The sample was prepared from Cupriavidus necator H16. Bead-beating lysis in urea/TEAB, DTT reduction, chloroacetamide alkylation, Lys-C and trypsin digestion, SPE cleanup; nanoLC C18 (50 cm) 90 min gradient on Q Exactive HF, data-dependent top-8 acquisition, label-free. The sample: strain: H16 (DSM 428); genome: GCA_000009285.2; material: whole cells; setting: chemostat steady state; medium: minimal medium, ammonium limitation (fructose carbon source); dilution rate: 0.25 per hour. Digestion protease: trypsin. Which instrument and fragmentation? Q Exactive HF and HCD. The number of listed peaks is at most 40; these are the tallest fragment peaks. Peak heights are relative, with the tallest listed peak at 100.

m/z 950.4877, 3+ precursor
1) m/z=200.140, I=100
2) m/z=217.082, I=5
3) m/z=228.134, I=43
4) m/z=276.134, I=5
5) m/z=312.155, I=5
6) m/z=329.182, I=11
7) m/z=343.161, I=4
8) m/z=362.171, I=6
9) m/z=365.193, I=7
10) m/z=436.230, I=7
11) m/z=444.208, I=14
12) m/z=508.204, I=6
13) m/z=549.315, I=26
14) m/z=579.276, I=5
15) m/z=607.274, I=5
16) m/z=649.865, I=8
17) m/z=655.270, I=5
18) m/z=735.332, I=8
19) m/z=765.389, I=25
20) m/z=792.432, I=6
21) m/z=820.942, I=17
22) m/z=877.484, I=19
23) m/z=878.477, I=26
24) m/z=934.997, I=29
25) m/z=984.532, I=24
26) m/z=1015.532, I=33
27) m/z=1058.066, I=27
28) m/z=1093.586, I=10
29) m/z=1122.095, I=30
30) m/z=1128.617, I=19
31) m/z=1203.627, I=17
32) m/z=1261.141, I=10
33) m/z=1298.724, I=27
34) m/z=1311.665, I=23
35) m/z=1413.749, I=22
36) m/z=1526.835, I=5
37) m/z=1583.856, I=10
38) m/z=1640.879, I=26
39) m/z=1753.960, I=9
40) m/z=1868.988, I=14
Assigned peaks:
  200.14 a_2
  228.13 b_2
  1015.53 y_8
  1122.10 y_21++
  935.00 y_17++
  1298.72 y_11
  1058.07 y_19++
  878.48 y_7
  1640.88 y_15
  549.32 y_4
  765.39 y_6
  984.53 y_18++
  1311.67 y_24++
  1413.75 y_12
  877.48 y_16++
  1128.62 y_9
  820.94 y_15++
  1203.63 y_22++
  1868.99 y_17
  444.21 b_4
  329.18 b_3
  1261.14 y_23++
  1093.59 y_20++
  1583.86 y_14
  1753.96 y_16
  649.87 y_11++
  735.33 b_7
  436.23 y_3
  365.19 y_2
  362.17 int FVD
  792.43 y_14++
  276.13 int GAF
  579.28 a_5
  607.27 b_5
  1526.84 y_13
  312.16 b_3-NH3
  217.08 int TD
  343.16 int DLGG
Potential peptides:
  NITDYGAFVDLGGIDGLLHITDLAW[+3.9949]R [90%]
Modified residues: oxidation to kynurenine on W25; Formula: C129H197N33O40; Share of listed intensity explained: 98%; Cleavages seen: 21 of 25; Source protein: 30S ribosomal protein S1 (rpsA, Q0KDH6); Organism: Cupriavidus necator; Observed mass: 2848.441 Da